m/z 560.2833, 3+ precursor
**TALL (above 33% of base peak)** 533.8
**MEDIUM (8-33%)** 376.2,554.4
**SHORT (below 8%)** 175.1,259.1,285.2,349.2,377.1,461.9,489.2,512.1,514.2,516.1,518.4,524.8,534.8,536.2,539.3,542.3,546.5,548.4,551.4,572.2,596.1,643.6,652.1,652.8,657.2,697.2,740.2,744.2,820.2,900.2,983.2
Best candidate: [+229.1629]-FVYTC[+57.0215]NEC[+57.0215]K[+229.1629] - high, 90%
Modified residues: a TMT 6/10/11-plex tag on the N-terminus, carbamidomethylation on C5, carbamidomethylation on C8 and a TMT 6/10/11-plex tag on K9
Calculated monoisotopic mass: 1677.8260 Da
Error: +1.2 ppm
Bonds covered: 2 of 8
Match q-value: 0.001
Precursor neutral mass: 1677.828 Da
Order taken from the database: F1-E7
Ions assigned: 376.2 y1; 536.2 y2; 572.2 b7²⁺; 349.2 a1; 554.4 precursor-H2O³⁺; 377.1 y1 13C

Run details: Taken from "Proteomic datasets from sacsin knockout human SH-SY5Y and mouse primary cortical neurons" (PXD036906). Material from Mus musculus was analysed. Protease: trypsin. Fragmentation used: CID. MS2 resolution: low (0.5 m/z tolerance).